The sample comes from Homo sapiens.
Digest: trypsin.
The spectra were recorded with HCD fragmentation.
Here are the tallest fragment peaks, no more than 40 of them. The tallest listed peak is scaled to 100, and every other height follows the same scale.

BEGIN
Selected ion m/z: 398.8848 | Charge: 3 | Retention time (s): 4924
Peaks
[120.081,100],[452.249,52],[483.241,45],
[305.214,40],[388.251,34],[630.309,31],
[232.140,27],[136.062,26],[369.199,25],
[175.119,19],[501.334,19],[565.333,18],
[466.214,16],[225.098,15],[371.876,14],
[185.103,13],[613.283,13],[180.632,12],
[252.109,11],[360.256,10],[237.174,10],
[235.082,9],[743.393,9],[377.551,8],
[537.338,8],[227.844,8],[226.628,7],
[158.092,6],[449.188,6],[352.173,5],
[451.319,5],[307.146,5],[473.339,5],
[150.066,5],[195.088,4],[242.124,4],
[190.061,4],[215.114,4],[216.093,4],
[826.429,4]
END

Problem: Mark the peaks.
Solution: y1 +R at 175.119, y2 +G at 232.140, y3 +H at 369.199, y3++ at 185.103, y4 +N at 483.241, y4++ at 242.124, y5 +F at 630.309, y6 +I at 743.393, b1 +(tmtpro)-M(ox) at 452.249, b2 +I at 565.333, y1-NH3 at 158.092, y2-NH3 at 215.114, y3-NH3 at 352.173, y4-NH3 at 466.214, y5-NH3 at 613.283, y5-NH3++ at 307.146, b2-CH4SO at 501.334, a2 at 537.338, precursor-CH4SO+++ at 377.551, HG internal at 195.088, NH internal at 252.109, imm F at 120.081, whole tag at 305.214

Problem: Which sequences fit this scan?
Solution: {"(tmtpro)-M(ox)IFNHGR": "99%"}

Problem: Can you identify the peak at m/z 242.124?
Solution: It is y4++ at m/z 242.124: the last 4 residues (NHGR), charge 2+.

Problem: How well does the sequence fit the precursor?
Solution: Calculated m/z: 398.8839; error: +2.1 ppm.